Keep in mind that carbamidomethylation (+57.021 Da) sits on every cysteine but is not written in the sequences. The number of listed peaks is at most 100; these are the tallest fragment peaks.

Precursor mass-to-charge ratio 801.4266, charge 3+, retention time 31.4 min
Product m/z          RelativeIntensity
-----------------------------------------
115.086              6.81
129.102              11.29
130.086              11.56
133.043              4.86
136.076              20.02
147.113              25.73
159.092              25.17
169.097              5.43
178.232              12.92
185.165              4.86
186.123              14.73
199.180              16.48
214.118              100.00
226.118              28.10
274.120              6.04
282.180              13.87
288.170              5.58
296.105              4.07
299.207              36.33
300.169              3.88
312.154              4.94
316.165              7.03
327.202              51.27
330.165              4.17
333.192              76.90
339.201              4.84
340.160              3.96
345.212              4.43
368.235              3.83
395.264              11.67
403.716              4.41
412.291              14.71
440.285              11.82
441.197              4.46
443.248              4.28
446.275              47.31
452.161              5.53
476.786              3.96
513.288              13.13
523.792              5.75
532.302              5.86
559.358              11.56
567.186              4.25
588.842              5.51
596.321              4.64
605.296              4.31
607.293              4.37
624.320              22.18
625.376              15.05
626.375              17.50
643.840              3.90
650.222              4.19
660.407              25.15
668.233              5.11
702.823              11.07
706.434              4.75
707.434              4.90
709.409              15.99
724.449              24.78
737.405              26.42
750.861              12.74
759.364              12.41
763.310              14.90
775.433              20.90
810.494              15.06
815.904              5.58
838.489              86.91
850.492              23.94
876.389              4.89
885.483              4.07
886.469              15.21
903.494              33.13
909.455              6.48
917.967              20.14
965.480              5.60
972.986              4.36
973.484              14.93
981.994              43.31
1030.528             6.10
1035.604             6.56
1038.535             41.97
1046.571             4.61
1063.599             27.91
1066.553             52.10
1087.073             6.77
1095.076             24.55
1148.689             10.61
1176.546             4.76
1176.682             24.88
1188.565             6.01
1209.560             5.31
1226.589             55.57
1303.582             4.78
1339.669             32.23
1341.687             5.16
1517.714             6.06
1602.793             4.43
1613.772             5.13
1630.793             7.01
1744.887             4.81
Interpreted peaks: 147.11 [y1], 333.19 [y2], 446.28 [y3], 559.36 [y4], 660.41 [y5], 775.43 [y6], 903.49 [y7], 1066.55 [y8], 1226.59 [y9], 1339.67 [y10], 917.97 [y14²⁺], 981.99 [y15²⁺], 1038.54 [y16²⁺], 1095.08 [y17²⁺], 214.12 [b3], 327.20 [b4], 440.29 [b5], 724.45 [b7], 838.49 [b8], 1063.60 [b10], 532.30 [b10²⁺], 1176.68 [b11], 588.84 [b11²⁺], 129.10 [y1-H2O], 130.09 [y1-NH3], 316.17 [y2-NH3], 885.48 [y7-H2O], 886.47 [y7-NH3], 443.25 [y7-H2O²⁺], 1209.56 [y9-NH3], 909.46 [y14-NH3²⁺], 972.99 [y15-H2O²⁺], 973.48 [y15-NH3²⁺], 706.43 [b7-H2O], 1046.57 [b10-NH3], 523.79 [b10-NH3²⁺], 186.12 [a3], 299.21 [a4], 412.29 [a5], 810.49 [a8], 1035.60 [a10], 1148.69 [a11], 226.12 [int. PQ], 274.12 [int. LC], 300.17 [int. LW], 312.15 [int. DTI-H2O], 330.17 [int. DTI], 339.20 [int. PQL], 340.16 [int. NPQ], 452.16 [int. CYQ], 567.19 [int. CYQD], 133.04 [Imm-C(cam)], 136.08 [Imm-Y], 159.09 [Imm-W]
What it could be:
#1 GGVLIQRNPQLCYQDTILWK [confident]
Mods: only the fixed ones; Elemental formula: C108H172N30O30S; Monoisotopic mass: 2401.2576 Da; Error: +0.1 ppm; Share of listed intensity explained: 75%; Cleavages seen: 16 of 19; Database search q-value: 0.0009; From protein: Receptor tyrosine-protein kinase erbB-2 (ERBB2, P04626); Observed mass: 2401.258 Da; Order not fixed by the main ion series: G1-V3, P9-Q10

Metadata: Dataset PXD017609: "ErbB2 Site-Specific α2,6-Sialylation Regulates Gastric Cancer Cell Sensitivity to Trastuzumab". Sample source (organism): Homo sapiens. Sample conditions: material: ErbB2 immunoprecipitate, gel band. Cleavage enzyme: trypsin. Acquired on Orbitrap Fusion with HCD.